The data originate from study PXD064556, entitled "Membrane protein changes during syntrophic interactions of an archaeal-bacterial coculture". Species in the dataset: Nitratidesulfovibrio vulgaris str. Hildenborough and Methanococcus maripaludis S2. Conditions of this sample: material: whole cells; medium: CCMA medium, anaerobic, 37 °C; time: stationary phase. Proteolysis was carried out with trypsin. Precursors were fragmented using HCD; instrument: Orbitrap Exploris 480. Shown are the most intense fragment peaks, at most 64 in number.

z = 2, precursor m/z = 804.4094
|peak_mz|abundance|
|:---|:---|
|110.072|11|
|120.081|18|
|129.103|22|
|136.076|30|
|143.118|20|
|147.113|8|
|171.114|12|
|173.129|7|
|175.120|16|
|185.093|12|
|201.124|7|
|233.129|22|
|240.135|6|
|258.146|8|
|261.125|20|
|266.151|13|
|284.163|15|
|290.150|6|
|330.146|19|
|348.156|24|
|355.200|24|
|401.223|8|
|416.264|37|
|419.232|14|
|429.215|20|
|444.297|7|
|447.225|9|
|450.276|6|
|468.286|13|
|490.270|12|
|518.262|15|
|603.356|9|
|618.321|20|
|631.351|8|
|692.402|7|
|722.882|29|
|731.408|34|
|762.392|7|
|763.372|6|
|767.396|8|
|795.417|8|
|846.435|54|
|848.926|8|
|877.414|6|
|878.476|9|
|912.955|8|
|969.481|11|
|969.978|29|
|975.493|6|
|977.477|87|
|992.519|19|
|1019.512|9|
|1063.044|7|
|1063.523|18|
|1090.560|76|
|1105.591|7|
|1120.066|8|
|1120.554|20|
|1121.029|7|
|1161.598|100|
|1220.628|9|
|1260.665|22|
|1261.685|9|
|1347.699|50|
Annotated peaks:
ion	m/z
y1	175.120
y4	416.264
y6	618.321
y7	731.408
y8	846.435
y9	977.477
y10	1090.560
y11	1161.598
y12	1260.665
y13	1347.699
y14(2+)	722.882
b2	261.125
b3	348.156
b4	447.225
b5	518.262
b6	631.351
b7	762.392
b8	877.414
b3-H2O	330.146
b4-H2O	429.215
a2	233.129
a4	419.232
a5	490.270
a6	603.356
internal VA-CO	143.118
internal VA	171.114
internal LS-CO	173.129
internal PS	185.093
internal LS	201.124
internal SVA-H2O	240.135
internal SVA	258.146
internal PSV-H2O	266.151
internal PSV	284.163
internal PSVA	355.200
internal PSVAL	468.286
Imm-Y	136.076
Proposed sequence: YPSVALMDLSDGLAR
Est. probability: 99%
Taxon: Nitratidesulfovibrio vulgaris; Residues whose order the peaks leave open: S10-D11, G12-A14